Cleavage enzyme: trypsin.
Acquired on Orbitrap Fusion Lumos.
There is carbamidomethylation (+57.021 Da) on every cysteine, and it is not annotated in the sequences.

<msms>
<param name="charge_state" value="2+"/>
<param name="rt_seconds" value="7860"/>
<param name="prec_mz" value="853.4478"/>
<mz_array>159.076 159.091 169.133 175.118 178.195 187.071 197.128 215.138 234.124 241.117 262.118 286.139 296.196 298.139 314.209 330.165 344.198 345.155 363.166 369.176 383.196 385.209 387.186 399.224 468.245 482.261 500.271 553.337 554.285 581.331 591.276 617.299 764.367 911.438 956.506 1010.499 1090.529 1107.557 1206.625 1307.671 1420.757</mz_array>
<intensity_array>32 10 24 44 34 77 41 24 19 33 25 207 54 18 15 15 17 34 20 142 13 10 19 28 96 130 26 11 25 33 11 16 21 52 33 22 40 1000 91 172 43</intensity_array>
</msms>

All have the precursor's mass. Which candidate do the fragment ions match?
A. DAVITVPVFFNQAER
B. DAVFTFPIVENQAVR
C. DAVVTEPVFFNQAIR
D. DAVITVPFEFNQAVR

A
The number of matched b and y ions is 14 for A, 4 for B, 5 for C and 11 for D.

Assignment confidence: firm
Peak identities: {"159.076": "a2", "169.133": "int(VP-28)", "175.118": "y1", "187.071": "b2", "197.128": "int(VP)", "215.138": "int(IT)", "234.124": "int(FN-28)", "262.118": "int(FN)", "286.139": "b3", "296.196": "int(VPV)", "314.209": "int(VIT)", "344.198": "int(PVF)", "399.224": "b4", "482.261": "b5-18", "500.271": "b5", "554.285": "y9^2", "581.331": "b6-18", "617.299": "y5", "764.367": "y6", "911.438": "y7", "1010.499": "y8", "1090.529": "y9-17", "1107.557": "y9", "1206.625": "y10", "1307.671": "y11", "1420.757": "y12"}